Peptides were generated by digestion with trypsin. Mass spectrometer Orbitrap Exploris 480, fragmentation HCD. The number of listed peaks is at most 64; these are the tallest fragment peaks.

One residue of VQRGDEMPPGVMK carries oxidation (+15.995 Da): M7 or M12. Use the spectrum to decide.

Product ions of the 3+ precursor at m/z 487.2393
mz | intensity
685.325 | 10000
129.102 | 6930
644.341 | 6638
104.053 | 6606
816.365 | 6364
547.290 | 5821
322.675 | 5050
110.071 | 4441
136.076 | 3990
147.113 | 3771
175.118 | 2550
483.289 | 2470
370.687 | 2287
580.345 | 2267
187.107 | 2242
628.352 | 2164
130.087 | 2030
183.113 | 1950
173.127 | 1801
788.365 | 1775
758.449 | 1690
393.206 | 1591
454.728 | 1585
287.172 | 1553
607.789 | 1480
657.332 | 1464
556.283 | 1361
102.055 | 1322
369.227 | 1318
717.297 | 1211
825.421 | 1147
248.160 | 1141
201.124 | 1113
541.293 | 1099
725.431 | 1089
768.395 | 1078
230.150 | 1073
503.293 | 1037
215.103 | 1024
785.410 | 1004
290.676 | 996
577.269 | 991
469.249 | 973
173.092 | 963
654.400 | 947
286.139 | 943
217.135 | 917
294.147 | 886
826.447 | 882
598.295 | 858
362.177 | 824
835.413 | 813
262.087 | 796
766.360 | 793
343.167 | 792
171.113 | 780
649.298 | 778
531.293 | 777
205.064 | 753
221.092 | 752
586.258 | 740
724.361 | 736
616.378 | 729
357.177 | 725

Evidence: y5 at 547.290, y6 at 644.341 and b7 at 816.365. Fits M12. Does not fit M7. The peptide is VQRGDEMPPGVM(ox)K, with the modification on M12.

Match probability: 99%
Interpreted peaks: b6 (685.325); y1-H2O (129.102); y6 (644.341); Imm-M (104.053); b7 (816.365); y5 (547.290); y6++ (322.675); y1 (147.113); y5-CH4SO (483.289); y6-CH4SO (580.345); y1-NH3 (130.087); a7 (788.365); y11-H2O++ (607.789); a6 (657.332); b5 (556.283); Imm-E (102.055); y2-CH4SO (230.150); y6-CH4SO++ (290.676); y2 (294.147); b6++ (343.167)
Probably co-isolated: DVAAIAEKR [z=2] - y1 (175.118); b2 (215.103); b3 (286.139); b4 (357.177); y4 (503.293); b6 (541.293); y5 (616.378); y7 (758.449)